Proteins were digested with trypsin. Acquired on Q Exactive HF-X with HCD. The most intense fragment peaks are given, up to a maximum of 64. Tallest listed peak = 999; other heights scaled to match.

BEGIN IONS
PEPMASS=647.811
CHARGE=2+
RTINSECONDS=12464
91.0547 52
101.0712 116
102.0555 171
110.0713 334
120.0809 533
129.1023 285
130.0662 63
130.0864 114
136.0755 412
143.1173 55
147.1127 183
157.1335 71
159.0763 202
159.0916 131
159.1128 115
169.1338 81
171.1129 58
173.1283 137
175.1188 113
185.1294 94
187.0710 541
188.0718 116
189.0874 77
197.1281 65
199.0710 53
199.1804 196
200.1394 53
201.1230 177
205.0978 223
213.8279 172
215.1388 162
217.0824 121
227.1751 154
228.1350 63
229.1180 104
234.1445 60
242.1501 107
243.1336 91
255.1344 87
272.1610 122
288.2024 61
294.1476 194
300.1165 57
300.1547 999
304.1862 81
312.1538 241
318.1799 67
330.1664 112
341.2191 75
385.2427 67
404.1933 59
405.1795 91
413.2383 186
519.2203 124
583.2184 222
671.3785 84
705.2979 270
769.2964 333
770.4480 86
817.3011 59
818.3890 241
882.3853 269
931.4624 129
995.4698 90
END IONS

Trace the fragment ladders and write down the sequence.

With m/z 647.811 and charge 2+, the precursor has a neutral mass of 1293.607 Da.

y ladder from the C-terminus, baseline water + proton = 19.018:
y1 147.1127: +128.0949 = K
y2 294.1476: +147.0349 = M(+15.99)
y4 583.2184: +289.0708 = a gap (could be C(+58.01) + Q, in either order)
y5 769.2964: +186.0780 = W
y6 882.3853: +113.0889 = L/I
y7 995.4698: +113.0845 = L/I
MH+ - last y ion: 299.14 = a gap (could be L/I + W, in either order)

b series read N-terminus first; origin at a proton (1.007):
b 187.0710: +186.0637 = a gap (could be W, or A + D, or E + G, in either order)
b 300.1547: +113.0837 = L/I
b 413.2383: +113.0836 = L/I

Result: <186.0637>LLLW<289.0708>M(ox)K, incomplete where a mass is shown. L is written for L/I.

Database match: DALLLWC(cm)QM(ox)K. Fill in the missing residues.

DA weighs 186.064, for the gap of 186.0637.
C(cm)Q weighs 289.073, for the gap of 289.0708.
The whole peptide comes to 1293.610 Da, against 1293.607 measured.

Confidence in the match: 99%
Peak annotations:
300.1547 b3
187.0710 b2
769.2964 y5
129.1023 y1-H2O
705.2979 y5-CH4SO
882.3853 y6
818.3890 y6-CH4SO
583.2184 y4
159.0763 a2
294.1476 y2
413.2383 b4
147.1127 y1
159.0916 Imm-W
931.4624 y7-CH4SO
519.2203 y4-CH4SO
272.1610 a3
188.0718 b2 M+1
101.0712 Imm-Q
130.0864 y1-NH3
405.1795 y3-NH3
995.4698 y7
385.2427 a4
404.1933 y3-H2O